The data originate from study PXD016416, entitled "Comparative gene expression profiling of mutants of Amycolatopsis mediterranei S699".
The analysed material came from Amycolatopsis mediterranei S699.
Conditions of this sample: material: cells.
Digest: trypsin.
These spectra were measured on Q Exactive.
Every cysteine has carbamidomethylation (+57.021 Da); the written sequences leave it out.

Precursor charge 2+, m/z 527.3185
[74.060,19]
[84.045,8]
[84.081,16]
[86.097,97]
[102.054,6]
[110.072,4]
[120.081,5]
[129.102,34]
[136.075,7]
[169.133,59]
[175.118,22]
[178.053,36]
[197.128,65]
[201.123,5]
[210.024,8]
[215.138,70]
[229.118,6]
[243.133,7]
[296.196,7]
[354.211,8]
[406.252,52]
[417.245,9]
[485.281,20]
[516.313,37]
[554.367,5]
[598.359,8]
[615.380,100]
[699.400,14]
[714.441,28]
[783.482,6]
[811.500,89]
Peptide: EIPVVVLER
Est. probability: 99%
Chemical formula: C48H84N12O14; Calculated mass: 1052.6230 Da; Precursor mass error: -0.5 ppm; Share of listed intensity explained: 77%; Bond coverage: 6 of 8; From protein: Nitroreductase (RAM_35585, A0A9R0P3I8); Organism: Amycolatopsis mediterranei; Neutral mass: 1052.622 Da; Residues the ladder does not order: E1-I2, L7-E8
What each peak is:
ion	m/z
y1	175.118
y3	417.245
y4	516.313
y5	615.380
y6	714.441
y7	811.500
y7^2+	406.252
b2	243.133
y5-NH3	598.359
a1	102.054
a2	215.138
internal PV-CO	169.133
internal PV	197.128
internal PVV	296.196
imm E-H2O	84.045
imm L/I	86.097